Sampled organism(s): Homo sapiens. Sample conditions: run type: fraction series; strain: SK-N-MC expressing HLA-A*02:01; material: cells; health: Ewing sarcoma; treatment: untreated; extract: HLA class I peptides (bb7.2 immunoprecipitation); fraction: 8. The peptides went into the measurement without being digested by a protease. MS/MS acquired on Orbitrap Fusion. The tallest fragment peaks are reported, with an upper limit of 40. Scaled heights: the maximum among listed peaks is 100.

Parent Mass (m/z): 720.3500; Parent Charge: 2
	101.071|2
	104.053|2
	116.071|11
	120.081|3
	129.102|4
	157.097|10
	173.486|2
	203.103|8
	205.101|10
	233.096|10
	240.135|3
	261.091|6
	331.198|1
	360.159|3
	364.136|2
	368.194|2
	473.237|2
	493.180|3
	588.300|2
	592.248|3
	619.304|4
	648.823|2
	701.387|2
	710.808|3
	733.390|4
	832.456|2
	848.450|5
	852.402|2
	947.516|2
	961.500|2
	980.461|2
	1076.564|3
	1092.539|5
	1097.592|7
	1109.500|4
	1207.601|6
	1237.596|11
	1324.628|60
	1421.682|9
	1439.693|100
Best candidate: TMMEVFLQEKSP
Match probability: 99%
Elemental formula: C63H102N14O20S2; Monoisotopic mass: 1438.6836 Da; Error: +1.3 ppm; Explained intensity: 83%; Cleavages seen: 10 of 11; Protein match: Ubiquitin-associated protein 2-like (UBAP2L, Q14157); Measured neutral mass: 1438.685 Da; Order not shown by the fragments: T1-M2
What each peak is:
- precursor, 1439.69
- b11, 1324.63
- y1, 116.07
- b10, 1237.60
- b2, 233.10
- a2, 205.10
- y2, 203.10
- int. ME, 261.09
- y10, 1207.60
- y7, 848.45
- b9, 1109.50
- b10^2+, 619.30
- b4, 493.18
- b5, 592.25
- y9, 1076.56
- int. MEV, 360.16
- immonium F, 120.08
- immonium Q, 101.07
- y8, 947.52
- b8, 980.46
- immonium M, 104.05
- b7, 852.40
- int. QEKS, 473.24
- y6, 701.39
- y5, 588.30
- b3, 364.14
- y3, 331.20